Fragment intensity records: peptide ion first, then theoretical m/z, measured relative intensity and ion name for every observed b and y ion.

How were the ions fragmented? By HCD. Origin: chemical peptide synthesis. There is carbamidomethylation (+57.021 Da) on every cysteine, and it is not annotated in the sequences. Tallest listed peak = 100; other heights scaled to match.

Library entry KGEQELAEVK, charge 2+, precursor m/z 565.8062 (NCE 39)
147.1128; 100% [y1]
186.1237; 8% [b2]
246.1812; 77% [y2]
286.6374; 1% [b5 2+]
315.1663; 14% [b3]
343.1794; 1% [b6 2+]
375.2238; 12% [y3]
443.2249; 14% [b4]
446.2609; 26% [y4]
559.3450; 16% [y5]
572.2675; 33% [b5]
685.3515; 34% [b6]
688.3876; 11% [y6]
756.3887; 41% [b7]
816.4462; 7% [y7]
885.4312; 53% [b8]
945.4888; 7% [y8]
984.4996; 10% [b9]
1002.5102; 32% [y9]

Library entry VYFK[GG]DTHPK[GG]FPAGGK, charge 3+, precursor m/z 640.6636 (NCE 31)
147.1128; 6% [y1]
204.1343; 5% [y2]
261.1557; 10% [y3]
263.1390; 23% [b2]
332.1928; 2% [y4]
429.2456; 22% [y5]
458.2560; 30% [y8 2+]
503.2431; 1% [b7 2+]
526.7855; 3% [y9 2+]
576.3140; 9% [y6]
577.3093; 17% [y10 2+]
634.8228; 18% [y11 2+]
652.3453; 2% [b4]
755.8917; 48% [y12 2+]
818.4519; 2% [y7]
829.4259; 100% [y13 2+]
830.4175; 37% [b12 2+]
910.9576; 24% [y14 2+]
915.5047; 39% [y8]
1005.4789; 4% [b7]
1052.5636; 3% [y9]
1153.6113; 3% [y10]
1268.6382; 3% [y11]

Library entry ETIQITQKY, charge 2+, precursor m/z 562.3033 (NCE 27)
182.0812; 26% [y1]
231.0975; 37% [b2]
270.1448; 2% [y4 2+]
310.1761; 76% [y2]
344.1816; 7% [b3]
390.7162; 11% [y6 2+]
438.2347; 19% [y3]
447.2582; 23% [y7 2+]
471.7664; 1% [b8 2+]
472.2402; 19% [b4]
497.7820; 3% [y8 2+]
539.2824; 100% [y4]
585.3243; 9% [b5]
652.3665; 65% [y5]
686.3719; 2% [b6]
780.4250; 50% [y6]
814.4305; 2% [b7]
893.5091; 26% [y7]
942.5255; 1% [b8]
994.5568; 3% [y8]

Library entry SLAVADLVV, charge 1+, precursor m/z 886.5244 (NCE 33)
201.1234; 38% [b2]
217.1547; 5% [y2]
272.1605; 100% [b3]
371.2289; 46% [b4]
442.2660; 19% [b5]
557.2930; 34% [b6]
670.3770; 14% [b7]
769.4454; 1% [b8]

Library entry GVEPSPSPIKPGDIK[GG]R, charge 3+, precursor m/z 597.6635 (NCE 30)
157.0972; 31% [b2]
175.1190; 2% [y1]
286.1397; 6% [b3]
400.2247; 9% [y6 2+]
464.2722; 7% [y7 2+]
530.3409; 6% [y3]
569.3406; 27% [y9 2+]
612.8566; 11% [y10 2+]
645.3679; 1% [y4]
661.3830; 52% [y11 2+]
702.3893; 3% [y5]
704.8990; 25% [y12 2+]
753.4254; 100% [y13 2+]
799.4421; 29% [y6]
808.9358; 19% [b15 2+]
817.9467; 12% [y14 2+]
927.5370; 5% [y7]
1040.6211; 1% [y8]
1137.6738; 5% [y9]

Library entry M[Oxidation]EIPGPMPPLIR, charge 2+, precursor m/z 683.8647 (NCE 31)
175.1190; 2% [y1]
277.0853; 26% [b2]
390.1693; 41% [b3]
412.2466; 2% [y7 2+]
489.2837; 10% [y9 2+]
545.8257; 4% [y10 2+]
595.3926; 11% [y5]
823.4858; 4% [y7]
880.5073; 5% [y8]
977.5601; 100% [y9]
1090.6442; 2% [y10]

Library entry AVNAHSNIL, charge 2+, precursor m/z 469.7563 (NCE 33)
132.1019; 74% [y1]
171.1128; 39% [b2]
245.1860; 8% [y2]
285.1557; 12% [b3]
347.6670; 4% [b7 2+]
356.1928; 6% [b4]
493.2518; 33% [b5]
580.2838; 31% [b6]
583.3198; 13% [y5]
694.3267; 100% [b7]
768.3999; 22% [y7]
807.4108; 31% [b8]

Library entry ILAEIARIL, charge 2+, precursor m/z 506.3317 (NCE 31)
132.1019; 3% [y1]
227.1754; 22% [b2]
298.2125; 4% [b3]
401.2871; 3% [y3]
427.2551; 3% [b4]
472.3242; 12% [y4]
585.4083; 19% [y5]
714.4509; 21% [y6]
767.4774; 2% [b7]
785.4880; 100% [y7]
898.5720; 21% [y8]

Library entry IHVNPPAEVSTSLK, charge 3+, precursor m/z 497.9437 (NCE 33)
147.1128; 10% [y1]
251.1503; 23% [b2]
260.1969; 9% [y2]
268.1579; 1% [y5 2+]
281.1608; 8% [b5 2+]
317.6921; 2% [y6 2+]
329.6872; 10% [b6 2+]
347.2289; 13% [y3]
350.2187; 15% [b3]
365.2057; 3% [b7 2+]
429.7271; 3% [b8 2+]
448.2766; 12% [y4]
464.2616; 100% [b4]
466.2584; 8% [y9 2+]
479.2613; 1% [b9 2+]
514.7848; 14% [y10 2+]
535.3086; 54% [y5]
561.3143; 43% [b5]
634.3770; 34% [y6]
729.4042; 13% [b7]
763.4196; 29% [y7]
834.4567; 27% [y8]
858.4468; 15% [b8]
931.5095; 11% [y9]

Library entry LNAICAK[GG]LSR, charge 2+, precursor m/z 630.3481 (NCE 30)
175.1190; 6% [y1]
228.1343; 36% [b2]
262.1510; 9% [y2]
299.1714; 53% [b3]
375.2350; 10% [y3]
412.2554; 3% [b4]
424.7240; 7% [y6 2+]
481.2660; 6% [y7 2+]
516.7845; 7% [y8 2+]
572.2861; 1% [b5]
573.8060; 6% [y9 2+]
617.3729; 12% [y4]
688.4100; 23% [y5]
848.4407; 100% [y6]
885.4611; 1% [b7]
961.5248; 36% [y7]
998.5452; 1% [b8]
1032.5619; 32% [y8]
1146.6049; 4% [y9]

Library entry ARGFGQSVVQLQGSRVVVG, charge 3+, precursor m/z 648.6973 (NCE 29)
175.1077; 28% [y2]
274.1761; 2% [y3]
309.1613; 2% [b6 2+]
352.6774; 7% [b7 2+]
401.2325; 2% [y8 2+]
402.2116; 10% [b8 2+]
451.7458; 16% [b9 2+]
515.7751; 10% [b10 2+]
572.3171; 10% [b11 2+]
616.3777; 5% [y6]
617.3154; 7% [b6]
636.3464; 3% [b12 2+]
673.3992; 41% [y7]
704.3475; 17% [b7]
786.4237; 34% [b15 2+]
801.4577; 38% [y8]
803.4158; 45% [b8]
835.9579; 53% [b16 2+]
885.4921; 100% [b17 2+]
902.4843; 24% [b9]
914.5418; 24% [y9]
1030.5428; 17% [b10]
1042.6003; 16% [y10]
1141.6688; 7% [y11]
1143.6270; 3% [b11]

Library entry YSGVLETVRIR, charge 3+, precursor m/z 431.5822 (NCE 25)
175.1190; 2% [y1]
251.1026; 8% [b2]
322.7137; 2% [y5 2+]
387.2350; 3% [y6 2+]
443.7771; 15% [y7 2+]
493.3113; 5% [y8 2+]
521.8220; 86% [y9 2+]
565.3380; 100% [y10 2+]